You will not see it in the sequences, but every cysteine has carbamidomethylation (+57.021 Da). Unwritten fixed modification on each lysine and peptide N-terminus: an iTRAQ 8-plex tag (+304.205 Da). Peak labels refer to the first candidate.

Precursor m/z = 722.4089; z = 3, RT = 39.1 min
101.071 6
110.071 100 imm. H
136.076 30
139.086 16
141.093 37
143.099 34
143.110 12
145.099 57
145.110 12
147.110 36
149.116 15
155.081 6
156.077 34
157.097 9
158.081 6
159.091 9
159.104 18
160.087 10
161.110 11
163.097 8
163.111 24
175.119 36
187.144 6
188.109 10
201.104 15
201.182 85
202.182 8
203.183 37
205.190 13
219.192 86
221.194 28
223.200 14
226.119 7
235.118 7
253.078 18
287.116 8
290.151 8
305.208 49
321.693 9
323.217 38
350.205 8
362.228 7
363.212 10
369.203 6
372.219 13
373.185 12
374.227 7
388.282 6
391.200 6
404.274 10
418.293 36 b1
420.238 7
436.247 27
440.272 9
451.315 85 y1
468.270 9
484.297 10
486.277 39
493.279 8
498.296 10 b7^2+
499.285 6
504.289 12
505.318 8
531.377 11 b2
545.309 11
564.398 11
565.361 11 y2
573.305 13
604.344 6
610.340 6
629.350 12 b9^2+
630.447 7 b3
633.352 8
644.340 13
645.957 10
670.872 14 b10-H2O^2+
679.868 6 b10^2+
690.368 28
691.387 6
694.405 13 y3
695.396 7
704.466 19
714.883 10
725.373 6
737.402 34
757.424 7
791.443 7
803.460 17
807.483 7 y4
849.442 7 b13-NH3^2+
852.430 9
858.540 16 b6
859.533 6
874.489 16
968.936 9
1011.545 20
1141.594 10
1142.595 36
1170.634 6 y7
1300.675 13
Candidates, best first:
1. LIVGGNHFDTIENK: 99%
Mods: only the fixed ones | Calculated monoisotopic mass: 2164.2102 Da | Explained intensity: 19% | Bond coverage: 10 of 13 | Species: Penaeus vannamei | Peptide ends: one end was not made by the enzyme | Residues whose order the peaks leave open: G4-N6, F8-D9

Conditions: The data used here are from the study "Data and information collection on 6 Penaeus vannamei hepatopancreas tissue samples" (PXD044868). Sample from Penaeus vannamei. Conditions of this sample: material: hepatopancreas; treatment: white spot syndrome virus infection; time: 12 h post infection. Enzyme used for proteolysis: trypsin. Analysis was carried out on Q Exactive HF.